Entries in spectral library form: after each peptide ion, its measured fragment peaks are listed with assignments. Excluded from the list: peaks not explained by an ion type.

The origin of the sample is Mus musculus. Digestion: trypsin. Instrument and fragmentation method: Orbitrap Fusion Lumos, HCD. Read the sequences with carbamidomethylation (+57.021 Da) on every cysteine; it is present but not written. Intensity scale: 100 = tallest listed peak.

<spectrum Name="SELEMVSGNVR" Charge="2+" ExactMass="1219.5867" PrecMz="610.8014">
<peaks>
<p mz="175.118" intensity="11" assignment="y1+"/>
<p mz="189.086" intensity="29" assignment="a2+"/>
<p mz="215.138" intensity="12" assignment="int. EL-CO"/>
<p mz="217.081" intensity="78" assignment="b2+"/>
<p mz="243.133" intensity="34" assignment="int. EL"/>
<p mz="330.166" intensity="26" assignment="b3+"/>
<p mz="374.174" intensity="11" assignment="int. LEM"/>
<p mz="445.250" intensity="27" assignment="y4+"/>
<p mz="459.209" intensity="17" assignment="b4+"/>
<p mz="532.284" intensity="100" assignment="y5+"/>
<p mz="631.352" intensity="91" assignment="y6+"/>
<p mz="762.394" intensity="99" assignment="y7+"/>
<p mz="891.435" intensity="72" assignment="y8+"/>
<p mz="1004.522" intensity="33" assignment="y9+"/>
</peaks>
</spectrum>
Posterior probability: 99%